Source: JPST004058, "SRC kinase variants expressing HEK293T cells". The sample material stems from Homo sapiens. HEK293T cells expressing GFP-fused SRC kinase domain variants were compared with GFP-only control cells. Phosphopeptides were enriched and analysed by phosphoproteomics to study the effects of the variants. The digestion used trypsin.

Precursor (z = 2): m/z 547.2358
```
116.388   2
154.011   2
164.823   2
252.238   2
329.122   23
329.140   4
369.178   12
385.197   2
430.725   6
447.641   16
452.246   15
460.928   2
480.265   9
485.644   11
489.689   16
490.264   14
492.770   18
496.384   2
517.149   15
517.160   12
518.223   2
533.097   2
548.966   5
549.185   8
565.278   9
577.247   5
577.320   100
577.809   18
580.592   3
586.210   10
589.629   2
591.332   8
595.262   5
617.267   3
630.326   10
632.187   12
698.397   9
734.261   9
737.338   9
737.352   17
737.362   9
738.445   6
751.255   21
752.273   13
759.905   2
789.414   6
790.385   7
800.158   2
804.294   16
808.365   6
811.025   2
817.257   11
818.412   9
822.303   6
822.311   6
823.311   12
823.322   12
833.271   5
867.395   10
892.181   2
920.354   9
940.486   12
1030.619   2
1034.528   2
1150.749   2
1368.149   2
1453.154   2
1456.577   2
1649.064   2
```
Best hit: Y(+79.97)IC(+57.02)PHAPR
Match confidence: almost certain, 99%
PTMs: phosphorylation on Y1 and carbamidomethylation on C3 | Theoretical neutral mass: 1092.4576 Da | Precursor mass error: -0.5 ppm | Matched intensity: 35% | Bond coverage: 5 of 7 | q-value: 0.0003 | Source protein: Acyl-protein thioesterase 2 (LYPLA2, O95372) | Organism: Homo sapiens
Peak assignments:
- a2, 329.122
- y6^2+, 369.178
- y4, 480.265
- b3, 517.149
- y5, 577.320
- y6, 737.352
- b5, 751.255
- b6-18, 804.294
- b6, 822.303